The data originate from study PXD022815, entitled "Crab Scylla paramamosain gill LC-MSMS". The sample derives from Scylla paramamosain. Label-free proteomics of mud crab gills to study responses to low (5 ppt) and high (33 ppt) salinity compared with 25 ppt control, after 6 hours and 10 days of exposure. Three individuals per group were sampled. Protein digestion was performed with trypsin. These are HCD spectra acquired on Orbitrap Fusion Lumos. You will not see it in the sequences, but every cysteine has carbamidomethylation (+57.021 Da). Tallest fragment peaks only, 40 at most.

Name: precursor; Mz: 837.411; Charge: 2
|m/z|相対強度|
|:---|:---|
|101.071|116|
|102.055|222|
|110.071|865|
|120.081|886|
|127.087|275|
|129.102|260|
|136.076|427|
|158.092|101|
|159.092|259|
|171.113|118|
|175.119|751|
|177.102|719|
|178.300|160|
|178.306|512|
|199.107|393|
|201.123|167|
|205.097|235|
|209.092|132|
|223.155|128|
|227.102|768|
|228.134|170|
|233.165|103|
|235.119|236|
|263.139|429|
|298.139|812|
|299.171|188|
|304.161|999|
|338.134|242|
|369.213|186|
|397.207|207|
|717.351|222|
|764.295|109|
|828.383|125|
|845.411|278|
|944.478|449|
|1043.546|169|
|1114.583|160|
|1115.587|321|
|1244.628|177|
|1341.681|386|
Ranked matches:
* GFEPEAVVQAVQDER: confident, 99%
Calculated mass: 1672.8057 Da | Intensity explained: 49% | Neutral mass: 1672.807 Da
Marked peaks:
* 101.071 = Imm-Q
* 102.055 = Imm-E
* 120.081 = Imm-F
* 158.092 = y1-NH3+
* 175.119 = y1+
* 177.102 = a2+
* 205.097 = b2+
* 298.139 = int. PEA
* 299.171 = int. VQA
* 304.161 = y2+
* 397.207 = int. PEAV
* 717.351 = y6+
* 828.383 = y7-NH3+
* 845.411 = y7+
* 944.478 = y8+
* 1043.546 = y9+
* 1114.583 = y10+